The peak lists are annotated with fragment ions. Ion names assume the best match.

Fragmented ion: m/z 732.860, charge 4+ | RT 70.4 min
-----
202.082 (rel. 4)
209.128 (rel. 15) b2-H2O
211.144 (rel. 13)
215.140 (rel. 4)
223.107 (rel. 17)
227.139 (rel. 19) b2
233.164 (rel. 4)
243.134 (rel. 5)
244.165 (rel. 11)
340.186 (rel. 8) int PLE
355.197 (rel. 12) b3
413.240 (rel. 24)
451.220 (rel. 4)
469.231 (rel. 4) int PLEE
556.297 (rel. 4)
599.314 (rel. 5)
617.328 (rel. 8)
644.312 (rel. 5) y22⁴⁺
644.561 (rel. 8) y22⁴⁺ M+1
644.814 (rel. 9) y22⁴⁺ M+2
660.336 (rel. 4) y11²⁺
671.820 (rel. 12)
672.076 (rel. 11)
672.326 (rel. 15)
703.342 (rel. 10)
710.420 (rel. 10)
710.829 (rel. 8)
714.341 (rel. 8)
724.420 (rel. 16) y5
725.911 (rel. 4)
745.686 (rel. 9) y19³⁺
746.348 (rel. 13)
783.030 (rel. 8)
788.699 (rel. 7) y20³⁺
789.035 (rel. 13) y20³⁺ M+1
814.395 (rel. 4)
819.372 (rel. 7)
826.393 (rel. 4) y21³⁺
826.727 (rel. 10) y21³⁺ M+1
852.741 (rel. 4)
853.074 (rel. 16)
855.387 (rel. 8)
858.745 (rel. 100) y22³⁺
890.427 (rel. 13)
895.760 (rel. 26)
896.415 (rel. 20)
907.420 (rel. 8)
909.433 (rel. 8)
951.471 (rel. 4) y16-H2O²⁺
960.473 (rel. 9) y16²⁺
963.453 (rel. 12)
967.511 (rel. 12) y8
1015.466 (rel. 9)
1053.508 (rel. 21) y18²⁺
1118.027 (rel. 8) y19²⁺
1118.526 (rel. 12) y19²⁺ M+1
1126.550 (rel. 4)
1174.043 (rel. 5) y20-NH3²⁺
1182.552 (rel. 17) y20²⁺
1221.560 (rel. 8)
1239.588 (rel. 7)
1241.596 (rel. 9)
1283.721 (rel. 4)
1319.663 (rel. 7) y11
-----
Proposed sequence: [+42.0106]-ALQPLEEGEDEEKVSHQAGDHWLIR
Match probability: 0.90
Modified residues: acetylation on the N-terminus
Formula: C127H194N36O44
Calculated monoisotopic mass: 2927.4050 Da
Backbone bonds with an ion: 10 of 24
Protein match: Major vault protein (MVP, Q14764)
Location: 336-360
Protein's organism: Homo sapiens

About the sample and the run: The biological source of the sample is Homo sapiens. Sample details: strain: A549; material: cells; treatment: TNF-alpha; extract: FLAG-TNF receptor complex pull-down, in-gel digestion; method: SILAC labelling; fraction: 3. Digestion protease: trypsin. The method of fragmentation was HCD.